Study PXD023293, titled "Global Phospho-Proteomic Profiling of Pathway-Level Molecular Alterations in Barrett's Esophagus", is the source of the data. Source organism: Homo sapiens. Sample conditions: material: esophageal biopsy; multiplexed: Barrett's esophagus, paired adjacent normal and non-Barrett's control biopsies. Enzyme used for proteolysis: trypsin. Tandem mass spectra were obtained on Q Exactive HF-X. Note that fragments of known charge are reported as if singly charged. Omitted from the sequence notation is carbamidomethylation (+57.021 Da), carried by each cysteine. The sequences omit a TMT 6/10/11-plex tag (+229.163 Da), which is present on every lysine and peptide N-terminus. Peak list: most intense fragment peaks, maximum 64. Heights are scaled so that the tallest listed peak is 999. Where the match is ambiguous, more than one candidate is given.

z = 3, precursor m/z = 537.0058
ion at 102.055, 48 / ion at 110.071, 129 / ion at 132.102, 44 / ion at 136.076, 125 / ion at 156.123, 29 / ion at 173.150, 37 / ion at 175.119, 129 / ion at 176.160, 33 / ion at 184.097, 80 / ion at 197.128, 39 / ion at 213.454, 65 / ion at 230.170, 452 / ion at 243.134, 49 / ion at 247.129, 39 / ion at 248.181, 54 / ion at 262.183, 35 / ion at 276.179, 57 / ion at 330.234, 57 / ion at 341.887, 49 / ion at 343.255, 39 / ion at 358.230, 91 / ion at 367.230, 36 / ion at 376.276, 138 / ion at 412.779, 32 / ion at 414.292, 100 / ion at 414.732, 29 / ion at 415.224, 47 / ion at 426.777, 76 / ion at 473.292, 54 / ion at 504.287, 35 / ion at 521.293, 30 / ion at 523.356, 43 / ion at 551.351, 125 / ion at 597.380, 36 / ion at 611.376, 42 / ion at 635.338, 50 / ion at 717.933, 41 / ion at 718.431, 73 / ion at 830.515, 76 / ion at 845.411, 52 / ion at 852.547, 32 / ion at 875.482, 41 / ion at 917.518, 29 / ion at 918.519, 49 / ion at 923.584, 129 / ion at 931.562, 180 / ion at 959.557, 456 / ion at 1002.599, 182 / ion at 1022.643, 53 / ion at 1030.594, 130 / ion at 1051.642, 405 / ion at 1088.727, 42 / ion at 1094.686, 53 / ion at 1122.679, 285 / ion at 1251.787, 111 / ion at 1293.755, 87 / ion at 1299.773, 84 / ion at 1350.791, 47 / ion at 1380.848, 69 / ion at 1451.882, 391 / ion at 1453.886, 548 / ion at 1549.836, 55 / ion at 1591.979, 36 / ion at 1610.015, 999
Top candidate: QYNIQKK (prob. 0.90)
Calculated monoisotopic mass: 1607.9968 Da | Error: -0.7 ppm | Backbone bonds with an ion: 4 of 6 | Residues whose order the peaks leave open: I4-K6
Marked peaks:
ion at 102.055, 48 <?> / ion at 110.071, 129 <?> / ion at 132.102, 44 <?> / ion at 136.076, 125 <immonium Y> / ion at 156.123, 29 <?> / ion at 173.150, 37 <?> / ion at 175.119, 129 <?> / ion at 176.160, 33 <?> / ion at 184.097, 80 <?> / ion at 197.128, 39 <?> / ion at 213.454, 65 <?> / ion at 230.170, 452 <intact tag> / ion at 243.134, 49 <?> / ion at 247.129, 39 <?> / ion at 248.181, 54 <?> / ion at 262.183, 35 <?> / ion at 276.179, 57 <?> / ion at 330.234, 57 <a1> / ion at 341.887, 49 <?> / ion at 343.255, 39 <?> / ion at 358.230, 91 <b1> / ion at 367.230, 36 <?> / ion at 376.276, 138 <y1> / ion at 412.779, 32 <?> / ion at 414.292, 100 <?> / ion at 414.732, 29 <?> / ion at 415.224, 47 <?> / ion at 426.777, 76 <?> / ion at 473.292, 54 <?> / ion at 504.287, 35 <?> / ion at 521.293, 30 <b2> / ion at 523.356, 43 <?> / ion at 551.351, 125 <?> / ion at 597.380, 36 <?> / ion at 611.376, 42 <?> / ion at 635.338, 50 <b3> / ion at 717.933, 41 <?> / ion at 718.431, 73 <?> / ion at 830.515, 76 <?> / ion at 845.411, 52 <?> / ion at 852.547, 32 <?> / ion at 875.482, 41 <?> / ion at 917.518, 29 <?> / ion at 918.519, 49 <?> / ion at 923.584, 129 <?> / ion at 931.562, 180 <?> / ion at 959.557, 456 <?> / ion at 1002.599, 182 <?> / ion at 1022.643, 53 <?> / ion at 1030.594, 130 <?> / ion at 1051.642, 405 <?> / ion at 1088.727, 42 <y5> / ion at 1094.686, 53 <?> / ion at 1122.679, 285 <?> / ion at 1251.787, 111 <y6> / ion at 1293.755, 87 <?> / ion at 1299.773, 84 <?> / ion at 1350.791, 47 <?> / ion at 1380.848, 69 <?> / ion at 1451.882, 391 <?> / ion at 1453.886, 548 <?> / ion at 1549.836, 55 <?> / ion at 1591.979, 36 <?> / ion at 1610.015, 999 <?>